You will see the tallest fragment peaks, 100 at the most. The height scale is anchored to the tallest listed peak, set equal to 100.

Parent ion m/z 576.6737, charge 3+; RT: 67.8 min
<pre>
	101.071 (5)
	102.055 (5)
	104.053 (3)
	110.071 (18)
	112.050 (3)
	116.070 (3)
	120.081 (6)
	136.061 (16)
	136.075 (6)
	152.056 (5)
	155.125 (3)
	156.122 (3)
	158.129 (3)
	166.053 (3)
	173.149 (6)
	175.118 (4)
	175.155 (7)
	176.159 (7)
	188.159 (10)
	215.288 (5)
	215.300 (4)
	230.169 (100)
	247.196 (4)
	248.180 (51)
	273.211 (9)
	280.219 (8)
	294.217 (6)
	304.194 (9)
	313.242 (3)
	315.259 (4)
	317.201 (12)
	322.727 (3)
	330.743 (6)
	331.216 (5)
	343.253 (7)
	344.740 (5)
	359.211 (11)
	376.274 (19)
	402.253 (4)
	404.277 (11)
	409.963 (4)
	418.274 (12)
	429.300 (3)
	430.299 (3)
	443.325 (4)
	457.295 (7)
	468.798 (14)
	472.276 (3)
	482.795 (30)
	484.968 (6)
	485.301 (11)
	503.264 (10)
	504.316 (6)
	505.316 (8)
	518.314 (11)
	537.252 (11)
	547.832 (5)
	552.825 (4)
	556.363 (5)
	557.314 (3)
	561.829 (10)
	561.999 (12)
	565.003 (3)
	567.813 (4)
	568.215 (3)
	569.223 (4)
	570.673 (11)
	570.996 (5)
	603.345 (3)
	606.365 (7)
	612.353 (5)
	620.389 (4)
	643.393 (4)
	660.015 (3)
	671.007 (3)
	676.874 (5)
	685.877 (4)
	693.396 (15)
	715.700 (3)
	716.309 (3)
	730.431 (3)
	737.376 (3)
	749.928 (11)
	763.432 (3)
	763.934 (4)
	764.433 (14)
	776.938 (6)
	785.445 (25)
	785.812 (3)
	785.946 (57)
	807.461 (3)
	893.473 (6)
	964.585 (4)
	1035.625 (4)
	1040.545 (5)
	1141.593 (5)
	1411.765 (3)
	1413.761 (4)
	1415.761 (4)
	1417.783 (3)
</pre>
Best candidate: (tmt)-K(tmt)TFEASTEK(tmt)
Certainty: confident, 99%
Formula: C69[13C]12H133N14[15N]3O23; Precursor mass error: -4.7 ppm; Bond coverage: 8 of 8; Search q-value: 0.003; Protein: Syntaxin-binding protein 4 (STXBP4, Q6ZWJ1); Protein positions: 421-429; Species: Homo sapiens; Neutral mass: 1726.999 Da
Identified fragments: 102.055 is immonium E | 120.081 is immonium F | 230.169 is whole tag | 294.217 is b1^2 | 344.740 is b2^2 | 376.274 is y1 | 418.274 is b3^2 | 482.795 is b4^2 | 505.316 is y2 | 518.314 is b5^2 | 552.825 is b6-H2O^2 | 561.829 is b6^2 | 570.673 is prec-H2O^3 | 570.996 is prec-NH3^3 | 603.345 is b7-H2O^2 | 606.365 is y3 | 612.353 is b7^2 | 676.874 is b8^2 | 693.396 is y4 | 764.433 is y5 | 893.473 is y6 | 964.585 is b4 | 1035.625 is b5 | 1040.545 is y7 | 1141.593 is y8

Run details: organism=Homo sapiens. Proteolytic enzyme: trypsin. Fragmentation: HCD; instrument: Q Exactive HF.